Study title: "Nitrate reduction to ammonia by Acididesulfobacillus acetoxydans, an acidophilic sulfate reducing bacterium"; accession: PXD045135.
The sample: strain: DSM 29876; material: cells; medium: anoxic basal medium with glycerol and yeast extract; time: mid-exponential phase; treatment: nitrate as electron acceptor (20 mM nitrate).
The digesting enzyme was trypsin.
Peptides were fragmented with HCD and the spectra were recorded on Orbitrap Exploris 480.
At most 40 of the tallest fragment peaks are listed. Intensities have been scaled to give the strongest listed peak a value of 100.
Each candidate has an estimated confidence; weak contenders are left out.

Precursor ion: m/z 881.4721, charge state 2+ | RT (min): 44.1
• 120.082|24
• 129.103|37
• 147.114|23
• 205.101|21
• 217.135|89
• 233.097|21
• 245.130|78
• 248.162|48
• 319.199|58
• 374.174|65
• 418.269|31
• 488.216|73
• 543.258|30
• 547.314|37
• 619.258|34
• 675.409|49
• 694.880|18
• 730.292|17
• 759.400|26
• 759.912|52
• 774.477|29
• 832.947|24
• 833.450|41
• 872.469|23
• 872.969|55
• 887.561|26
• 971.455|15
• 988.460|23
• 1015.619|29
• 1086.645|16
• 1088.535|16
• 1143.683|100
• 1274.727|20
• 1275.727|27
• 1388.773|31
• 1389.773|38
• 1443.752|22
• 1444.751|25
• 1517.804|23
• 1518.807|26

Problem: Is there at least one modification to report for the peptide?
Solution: Modifications to report: none.

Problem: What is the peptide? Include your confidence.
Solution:
#1 PFENMGAQLVKEVATK, 99%

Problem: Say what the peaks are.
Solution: {"147.114": "y1", "248.162": "y2", "319.199": "y3", "418.269": "y4", "547.314": "y5", "675.409": "y6", "774.477": "y7", "887.561": "y8", "1015.619": "y9", "1086.645": "y10", "1143.683": "y11", "1274.727": "y12", "1388.773": "y13", "694.880": "y13 2+", "1517.804": "y14", "759.400": "y14 2+", "832.947": "y15 2+", "245.130": "b2", "374.174": "b3", "488.216": "b4", "619.258": "b5", "988.460": "b9", "1443.752": "b13", "129.103": "y1-H2O", "730.292": "b7-NH3", "217.135": "a2", "872.469": "parent-H2O 2+", "872.969": "parent-NH3 2+", "120.082": "imm(F)", "833.450": "y15 2+ 13C", "1275.727": "y12 13C", "1389.773": "y13 13C", "1444.751": "b13 13C", "1518.807": "y14 13C"}

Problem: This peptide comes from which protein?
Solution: Chaperonin GroEL (groEL, A0A8S0XW11), residues 64 to 79.

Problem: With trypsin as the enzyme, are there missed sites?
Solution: 1 missed, following K11.

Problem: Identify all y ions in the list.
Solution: y1, y2, y3, y4, y5, y6, y7, y8, y9, y10, y11, y12, y13, y14 and y15.